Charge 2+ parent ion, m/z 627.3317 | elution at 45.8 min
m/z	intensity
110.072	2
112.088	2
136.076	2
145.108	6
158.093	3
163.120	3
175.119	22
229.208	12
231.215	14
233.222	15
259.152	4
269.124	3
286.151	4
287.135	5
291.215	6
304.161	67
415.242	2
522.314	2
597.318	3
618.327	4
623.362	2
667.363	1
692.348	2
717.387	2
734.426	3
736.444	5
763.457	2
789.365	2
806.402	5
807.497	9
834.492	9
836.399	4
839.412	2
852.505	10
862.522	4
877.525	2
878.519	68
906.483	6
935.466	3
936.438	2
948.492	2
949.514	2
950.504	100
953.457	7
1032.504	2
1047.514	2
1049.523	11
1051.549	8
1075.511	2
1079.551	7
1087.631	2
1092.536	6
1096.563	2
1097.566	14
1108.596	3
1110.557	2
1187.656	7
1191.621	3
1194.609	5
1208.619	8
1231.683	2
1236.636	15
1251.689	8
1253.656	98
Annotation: 175.119 y1 +R; 304.161 y2 +E; 259.152 b1 +[iTRAQ4plex]-N; 415.242 b3 +VG; 950.504 b8; 1079.551 b9 +E; 158.093 y1-NH3; 286.151 y2-H2O; 287.135 y2-NH3; 1051.549 a9; 618.327 parent-H2O^2+; 1253.656 parent; 112.088 immonium R-NH3; 145.108 cleaved tag
Ranked matches:
1. [iTRAQ4plex]-NVGITLADER plus a sodium ion in place of a proton (+21.982 Da), site not determined, probability 0.30
Precursor neutral mass: 1252.649 Da

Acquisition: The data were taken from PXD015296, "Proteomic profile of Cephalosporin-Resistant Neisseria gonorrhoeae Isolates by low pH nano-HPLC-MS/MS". This one is from Neisseria gonorrhoeae. The study compares the whole-cell proteomes of three extended-spectrum cephalosporin-resistant Neisseria gonorrhoeae clinical isolates with the susceptible reference strain ATCC 49226 to explore resistance mechanisms. All four strains were labelled with iTRAQ 4plex, mixed, and fractionated by high-pH reversed-phase chromatography before low-pH nano-LC-MS/MS. Conditions of this sample: material: cells; medium: GC agar; time: 20 h growth; extract: whole-cell lysate, tryptic peptides; itraq channels: reference strain ATCC 49226 (114) and three cephalosporin-resistant clinical isolates (115, 116, 117). Cleaved with trypsin. Note that the instrument was Q Exactive.